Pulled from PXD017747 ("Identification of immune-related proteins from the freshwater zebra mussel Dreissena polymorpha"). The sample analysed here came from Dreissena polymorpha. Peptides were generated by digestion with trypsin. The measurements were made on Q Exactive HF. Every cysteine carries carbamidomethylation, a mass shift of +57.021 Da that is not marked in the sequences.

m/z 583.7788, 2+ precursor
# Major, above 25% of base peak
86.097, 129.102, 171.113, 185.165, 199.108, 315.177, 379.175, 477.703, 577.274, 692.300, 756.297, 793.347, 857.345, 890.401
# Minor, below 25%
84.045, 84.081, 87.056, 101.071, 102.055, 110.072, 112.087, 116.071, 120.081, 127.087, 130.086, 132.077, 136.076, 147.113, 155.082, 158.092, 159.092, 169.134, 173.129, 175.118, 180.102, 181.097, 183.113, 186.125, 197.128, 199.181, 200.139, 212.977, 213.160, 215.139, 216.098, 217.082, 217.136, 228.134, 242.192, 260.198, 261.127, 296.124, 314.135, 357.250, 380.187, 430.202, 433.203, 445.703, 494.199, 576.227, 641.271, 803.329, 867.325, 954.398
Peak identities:
175.118: y1 +R
379.175: y3 +GM[+15.9949]
494.199: y4 +D
641.271: y5 +F
756.297: y6 +D
857.345: y7 +T
954.398: y8 +P
477.703: y8²⁺
213.160: b2 +LV
158.092: y1-NH3
315.177: y3-CH4SO
430.202: y4-CH4SO
577.274: y5-CH4SO
692.300: y6-CH4SO
793.347: y7-CH4SO
890.401: y8-CH4SO
445.703: y8-CH4SO²⁺
185.165: a2
296.124: int(PTD-H2O)
314.135: int(PTD)
576.227: int(PTDFD)
86.097: imm L/I
112.087: imm R-NH3
120.081: imm F
Putative IDs:
  LVPTDFDGM[+15.9949]R | 75%
Measured neutral mass: 1165.543 Da